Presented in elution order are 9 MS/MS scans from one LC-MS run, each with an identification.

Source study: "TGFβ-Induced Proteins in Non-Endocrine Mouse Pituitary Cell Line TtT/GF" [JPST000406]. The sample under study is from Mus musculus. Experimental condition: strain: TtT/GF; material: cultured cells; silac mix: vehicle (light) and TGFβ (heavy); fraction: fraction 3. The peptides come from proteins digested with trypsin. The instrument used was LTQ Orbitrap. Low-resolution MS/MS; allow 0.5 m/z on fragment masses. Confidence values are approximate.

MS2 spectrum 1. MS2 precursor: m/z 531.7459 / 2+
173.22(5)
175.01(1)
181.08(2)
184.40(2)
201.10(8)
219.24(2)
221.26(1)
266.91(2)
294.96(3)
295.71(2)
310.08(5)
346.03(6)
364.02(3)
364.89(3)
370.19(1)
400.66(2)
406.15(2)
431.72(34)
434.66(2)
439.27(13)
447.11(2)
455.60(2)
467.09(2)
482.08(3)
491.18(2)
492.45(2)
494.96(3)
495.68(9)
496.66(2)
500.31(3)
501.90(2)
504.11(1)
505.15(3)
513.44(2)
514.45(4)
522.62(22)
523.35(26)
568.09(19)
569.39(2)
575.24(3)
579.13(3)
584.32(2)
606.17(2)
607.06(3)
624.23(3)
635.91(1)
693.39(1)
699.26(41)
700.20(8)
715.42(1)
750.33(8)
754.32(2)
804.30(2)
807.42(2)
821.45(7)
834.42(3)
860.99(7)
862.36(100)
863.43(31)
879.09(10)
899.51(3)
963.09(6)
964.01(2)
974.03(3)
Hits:
1) VTYMEEER[Label:13C(6)], 99%
Precursor mass error: -2.1 ppm | Intensity explained: 65% | Bond coverage: 6 of 7 | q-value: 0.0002 | From protein: Heat shock 70 kDa protein 4 (Hspa4, Q61316) | Residues: 103-110 | Organism: Mus musculus | Observed mass: 1061.477 Da
Assigned peaks: a2 (173.22); y1 (181.08); b2 (201.10); y2 (310.08); b3-H2O (346.03); b3 (364.02); y6++ (431.72); y3 (439.27); precursor-H2O++ (522.62); y4 (568.09); b5 (624.23); y5 (699.26); y5 iso1 (700.20); y6 (862.36); y6 iso1 (863.43)

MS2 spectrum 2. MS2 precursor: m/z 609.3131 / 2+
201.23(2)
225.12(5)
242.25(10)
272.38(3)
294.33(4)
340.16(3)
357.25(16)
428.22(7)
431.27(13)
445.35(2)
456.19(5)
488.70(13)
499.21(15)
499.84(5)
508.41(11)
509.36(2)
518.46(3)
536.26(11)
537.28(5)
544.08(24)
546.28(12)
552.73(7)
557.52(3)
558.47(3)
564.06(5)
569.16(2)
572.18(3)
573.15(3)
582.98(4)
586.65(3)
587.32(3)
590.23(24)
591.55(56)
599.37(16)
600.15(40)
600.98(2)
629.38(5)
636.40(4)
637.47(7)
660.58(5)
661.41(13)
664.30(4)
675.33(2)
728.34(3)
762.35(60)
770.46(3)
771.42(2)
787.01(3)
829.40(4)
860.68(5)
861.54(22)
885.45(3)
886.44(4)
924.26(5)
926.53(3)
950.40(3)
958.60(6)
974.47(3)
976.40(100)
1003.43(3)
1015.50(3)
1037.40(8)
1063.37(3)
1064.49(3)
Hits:
1) LQDVTDDHIR[Label:13C(6)], 99%
Precursor mass error: -2.2 ppm | Intensity explained: 54% | Bond coverage: 8 of 9 | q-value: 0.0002 | From protein: Flavin reductase (NADPH) (Blvrb, Q923D2) | Residues: 125-134 | Organism: Mus musculus | Observed mass: 1216.612 Da
Assigned peaks: b2-NH3 (225.12); b2 (242.25); y2 (294.33); b3-NH3 (340.16); b3 (357.25); a4 (428.22); y3 (431.27); b4 (456.19); y8++ (488.70); y4 (546.28); precursor-H2O++ (600.15); y5 (661.41); y6 (762.35); y7 (861.54); b8 (924.26); y8-H2O (958.60); y8 (976.40); b9 (1037.40)

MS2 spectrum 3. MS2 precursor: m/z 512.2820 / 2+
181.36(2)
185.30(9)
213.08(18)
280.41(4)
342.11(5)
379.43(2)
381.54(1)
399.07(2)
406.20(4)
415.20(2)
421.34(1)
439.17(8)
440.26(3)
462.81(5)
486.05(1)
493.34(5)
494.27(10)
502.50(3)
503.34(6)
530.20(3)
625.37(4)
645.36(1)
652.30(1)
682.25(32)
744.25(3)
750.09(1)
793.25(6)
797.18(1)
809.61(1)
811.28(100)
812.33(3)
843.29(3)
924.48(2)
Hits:
1) VLEGMDVVR[Label:13C(6)], 99%
Precursor mass error: -3.1 ppm | Intensity explained: 84% | Bond coverage: 7 of 8 | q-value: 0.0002 | From protein: Peptidyl-prolyl cis-trans isomerase B (Ppib, P24369) | Residues: 172-180 | Organism: Mus musculus | Observed mass: 1022.549 Da
Assigned peaks: a2 (185.30); b2 (213.08); b3 (342.11); b4 (399.07); y7++ (406.20); y8++ (462.81); y4 (494.27); precursor-H2O++ (503.34); b5 (530.20); y5 (625.37); y6 (682.25); b7 (744.25); y7-H2O (793.25); y7 (811.28); y7 iso1 (812.33); b8 (843.29)

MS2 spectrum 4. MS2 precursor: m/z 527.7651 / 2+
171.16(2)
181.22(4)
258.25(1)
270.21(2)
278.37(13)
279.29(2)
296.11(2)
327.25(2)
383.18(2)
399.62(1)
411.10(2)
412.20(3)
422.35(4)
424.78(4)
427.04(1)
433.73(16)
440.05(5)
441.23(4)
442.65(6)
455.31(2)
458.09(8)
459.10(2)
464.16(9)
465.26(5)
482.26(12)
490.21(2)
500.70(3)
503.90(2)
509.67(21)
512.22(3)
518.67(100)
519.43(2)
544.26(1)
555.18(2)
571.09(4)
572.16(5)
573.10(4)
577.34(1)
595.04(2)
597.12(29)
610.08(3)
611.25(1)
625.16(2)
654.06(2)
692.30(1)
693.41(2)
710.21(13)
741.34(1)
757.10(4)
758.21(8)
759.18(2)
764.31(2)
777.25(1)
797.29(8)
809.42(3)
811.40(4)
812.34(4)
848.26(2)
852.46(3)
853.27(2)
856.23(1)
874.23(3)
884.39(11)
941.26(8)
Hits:
1) LGSSLDWDR[Label:13C(6)], 99%
Precursor mass error: -2.8 ppm | Intensity explained: 60% | Bond coverage: 7 of 8 | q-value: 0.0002 | From protein: Valine--tRNA ligase (Vars1, Q9Z1Q9) | Residues: 433-441 | Organism: Mus musculus | Observed mass: 1053.516 Da
Assigned peaks: y7-H2O++ (433.73); b5-H2O (440.05); y7++ (442.65); b5 (458.09); b5 iso1 (459.10); y3-H2O (464.16); y3 (482.26); precursor-H2O++ (518.67); b6 (573.10); y4 (597.12); y5 (710.21); y6 (797.29); b8 (874.23); y7 (884.39); y8 (941.26)

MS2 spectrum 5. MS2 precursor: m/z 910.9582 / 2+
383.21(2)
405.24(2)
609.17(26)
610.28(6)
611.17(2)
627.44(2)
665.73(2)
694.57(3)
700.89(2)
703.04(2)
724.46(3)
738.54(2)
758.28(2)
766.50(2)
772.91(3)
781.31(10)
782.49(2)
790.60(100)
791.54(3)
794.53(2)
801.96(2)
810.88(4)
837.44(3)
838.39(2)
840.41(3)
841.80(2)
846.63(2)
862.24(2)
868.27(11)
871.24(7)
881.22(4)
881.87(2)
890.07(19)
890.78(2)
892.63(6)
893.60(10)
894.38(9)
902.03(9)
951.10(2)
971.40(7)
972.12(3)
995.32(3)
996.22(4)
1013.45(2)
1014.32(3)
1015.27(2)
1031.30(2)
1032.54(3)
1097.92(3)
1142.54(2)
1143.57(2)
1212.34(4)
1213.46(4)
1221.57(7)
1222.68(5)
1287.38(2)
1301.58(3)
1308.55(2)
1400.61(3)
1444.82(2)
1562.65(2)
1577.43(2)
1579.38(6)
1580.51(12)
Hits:
1) LQPSSSPETGLDPFPSR[Label:13C(6)], 99%
Precursor mass error: -1.6 ppm | Intensity explained: 50% | Bond coverage: 6 of 16 | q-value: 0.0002 | From protein: Ataxin-2-like protein (Atxn2l, Q7TQH0) | Residues: 557-573 | Organism: Mus musculus | Observed mass: 1819.902 Da
Assigned peaks: y5 (609.17); y5 iso1 (610.28); y6 (724.46); y15-H2O++ (781.31); y15++ (790.60); y7 (837.44); y7 iso1 (838.39); precursor-H2O++ (902.03); y9 (995.32); b12 (1212.34); b12 iso1 (1213.46); y11 (1221.57); y11 iso1 (1222.68); y15-NH3 (1562.65)

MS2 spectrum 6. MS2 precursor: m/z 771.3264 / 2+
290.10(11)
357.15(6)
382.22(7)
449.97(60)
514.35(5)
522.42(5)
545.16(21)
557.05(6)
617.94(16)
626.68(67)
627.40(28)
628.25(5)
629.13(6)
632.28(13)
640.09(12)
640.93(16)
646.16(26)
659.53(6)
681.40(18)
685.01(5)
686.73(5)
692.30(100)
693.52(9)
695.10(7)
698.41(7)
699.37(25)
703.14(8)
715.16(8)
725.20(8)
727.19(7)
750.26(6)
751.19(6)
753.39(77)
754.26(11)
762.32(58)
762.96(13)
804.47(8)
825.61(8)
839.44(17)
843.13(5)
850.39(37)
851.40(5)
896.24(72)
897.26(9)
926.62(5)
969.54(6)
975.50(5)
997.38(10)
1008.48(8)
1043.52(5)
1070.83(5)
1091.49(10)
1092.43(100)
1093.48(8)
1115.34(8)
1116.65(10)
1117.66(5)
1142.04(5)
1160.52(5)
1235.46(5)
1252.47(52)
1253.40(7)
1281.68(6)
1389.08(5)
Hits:
1) C[Carbamidomethyl]EC[Carbamidomethyl]PVGFFYNDK[Label:13C(6)], 99%
Precursor mass error: -2.6 ppm | Intensity explained: 62% | Bond coverage: 7 of 11 | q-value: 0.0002 | From protein: Fibrillin-1 (Fbn1, Q61554) | Residues: 1793-1804 | Organism: Mus musculus | Observed mass: 1540.638 Da
Assigned peaks: b2 (290.10); y3 (382.22); b3 (449.97); y4 (545.16); y10-H2O++ or a5 (617.94); y10++ (626.68); b5 (646.16); y5 (692.30); b6 (703.14); precursor-H2O++ (762.32); y6 (839.44); b7 (850.39); b7 iso1 (851.40); y7 (896.24); y7 iso1 (897.26); b8 (997.38); y9 (1092.43); y9 iso1 (1093.48); b9 (1160.52); y10-NH3 (1235.46); y10 (1252.47); y10 iso1 (1253.40)

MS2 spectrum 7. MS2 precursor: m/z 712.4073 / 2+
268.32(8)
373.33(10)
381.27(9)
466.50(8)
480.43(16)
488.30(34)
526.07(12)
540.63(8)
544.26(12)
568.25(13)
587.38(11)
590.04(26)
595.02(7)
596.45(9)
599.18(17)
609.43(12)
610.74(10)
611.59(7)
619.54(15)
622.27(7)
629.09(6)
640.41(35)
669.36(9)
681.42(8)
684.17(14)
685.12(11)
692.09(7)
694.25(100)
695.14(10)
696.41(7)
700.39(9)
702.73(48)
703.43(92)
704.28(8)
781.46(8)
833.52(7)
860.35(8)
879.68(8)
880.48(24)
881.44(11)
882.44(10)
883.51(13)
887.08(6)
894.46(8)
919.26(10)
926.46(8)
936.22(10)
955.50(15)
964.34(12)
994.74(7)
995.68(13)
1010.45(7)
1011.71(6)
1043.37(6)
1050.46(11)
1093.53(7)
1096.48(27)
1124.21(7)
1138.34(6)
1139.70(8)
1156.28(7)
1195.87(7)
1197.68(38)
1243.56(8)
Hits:
1) ILTTDGLTEVISR[Label:13C(6)], 99%
Precursor mass error: -1.7 ppm | Intensity explained: 30% | Bond coverage: 9 of 12 | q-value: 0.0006 | From protein: Small ribosomal subunit protein bS21m (Mrps21, P58059) | Residues: 29-41 | Organism: Mus musculus | Observed mass: 1422.800 Da
Assigned peaks: y2 (268.32); y3 (381.27); y4 (480.43); b5 (544.26); y5 (609.43); b7-H2O (696.41); precursor-H2O++ (703.43); y8 (880.48); y8 iso1 (881.44); b9-H2O (926.46); y9 (995.68); y10 (1096.48); y11 (1197.68); b12 (1243.56)

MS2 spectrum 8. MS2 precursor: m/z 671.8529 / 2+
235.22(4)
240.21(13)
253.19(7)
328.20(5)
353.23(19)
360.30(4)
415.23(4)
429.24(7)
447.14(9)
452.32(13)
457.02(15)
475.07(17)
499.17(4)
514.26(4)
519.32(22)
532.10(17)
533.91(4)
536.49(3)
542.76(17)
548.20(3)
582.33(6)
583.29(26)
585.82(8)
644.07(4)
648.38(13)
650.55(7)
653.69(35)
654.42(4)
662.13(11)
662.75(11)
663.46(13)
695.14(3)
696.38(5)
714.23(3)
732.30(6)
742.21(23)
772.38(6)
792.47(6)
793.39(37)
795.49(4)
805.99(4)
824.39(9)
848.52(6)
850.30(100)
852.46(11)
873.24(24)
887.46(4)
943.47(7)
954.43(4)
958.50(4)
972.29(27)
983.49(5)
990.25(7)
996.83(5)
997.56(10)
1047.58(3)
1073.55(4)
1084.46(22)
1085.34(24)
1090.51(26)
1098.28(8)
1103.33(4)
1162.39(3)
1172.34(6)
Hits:
1) EESFGPIMVISK[Label:13C(6)], 99%
Precursor mass error: -2.5 ppm | Intensity explained: 57% | Bond coverage: 9 of 11 | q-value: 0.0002 | From protein: Mitochondrial 10-formyltetrahydrofolate dehydrogenase (Aldh1l2, Q8K009) | Residues: 824-835 | Organism: Mus musculus | Observed mass: 1341.691 Da
Assigned peaks: y2 (240.21); b3-H2O (328.20); y3 (353.23); y4 (452.32); b4-H2O (475.07); b5-H2O (532.10); y10++ (542.76); y5 (583.29); precursor-H2O++ (662.75); y6 (696.38); a7 (732.30); b7-H2O (742.21); y7 (793.39); y8 (850.30); b8-H2O (873.24); b9-H2O (972.29); b9 (990.25); y9 (997.56); y10 (1084.46); b10-H2O (1085.34); b10 (1103.33)

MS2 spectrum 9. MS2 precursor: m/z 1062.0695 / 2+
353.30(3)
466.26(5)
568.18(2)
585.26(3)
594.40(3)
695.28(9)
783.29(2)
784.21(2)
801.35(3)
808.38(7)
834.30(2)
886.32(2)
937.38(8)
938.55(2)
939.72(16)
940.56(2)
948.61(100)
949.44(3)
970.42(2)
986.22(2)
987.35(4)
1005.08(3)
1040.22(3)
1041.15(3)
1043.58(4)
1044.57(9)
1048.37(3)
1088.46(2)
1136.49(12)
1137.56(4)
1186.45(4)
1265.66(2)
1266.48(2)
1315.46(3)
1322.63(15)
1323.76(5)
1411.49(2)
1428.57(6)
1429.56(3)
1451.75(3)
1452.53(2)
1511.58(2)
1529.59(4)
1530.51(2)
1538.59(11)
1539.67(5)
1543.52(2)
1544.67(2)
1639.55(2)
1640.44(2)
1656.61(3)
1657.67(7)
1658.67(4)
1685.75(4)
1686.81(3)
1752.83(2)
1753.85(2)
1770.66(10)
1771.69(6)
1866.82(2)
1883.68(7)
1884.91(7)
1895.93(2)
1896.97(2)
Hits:
1) NLPLFSEGEAQELTQILSK[Label:13C(6)], 99%
Precursor mass error: -0.4 ppm | Intensity explained: 82% | Bond coverage: 14 of 18 | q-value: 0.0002 | From protein: Synaptosomal-associated protein 47 (Snap47, Q8R570) | Residues: 351-369 | Organism: Mus musculus | Observed mass: 2122.124 Da
Assigned peaks: y3 (353.30); y4 (466.26); b5-NH3 (568.18); b5 (585.26); y5 (594.40); y6 (695.28); b7-H2O (783.29); b7-NH3 (784.21); b7 (801.35); y7 (808.38); y8 (937.38); y8 iso1 (938.55); y17-H2O++ or y17-NH3++ (939.72); y17++ (948.61); b9 (987.35); y18++ (1005.08); b10-H2O (1040.22); y9-NH3 (1048.37); y10 (1136.49); y10 iso1 (1137.56); b11 (1186.45); y11 (1265.66); y11 iso1 (1266.48); b12 (1315.46); y12 (1322.63); y12 iso1 (1323.76); b13-NH3 (1411.49); b13 (1428.57); b13 iso1 (1429.56); y13 (1451.75); b14-H2O (1511.58); b14 (1529.59); b14 iso1 (1530.51); y14 (1538.59); y14 iso1 (1539.67); b15 (1657.67); b15 iso1 (1658.67); y15 (1685.75); y15 iso1 (1686.81); b16 (1770.66); b16 iso1 (1771.69); b17-NH3 (1866.82)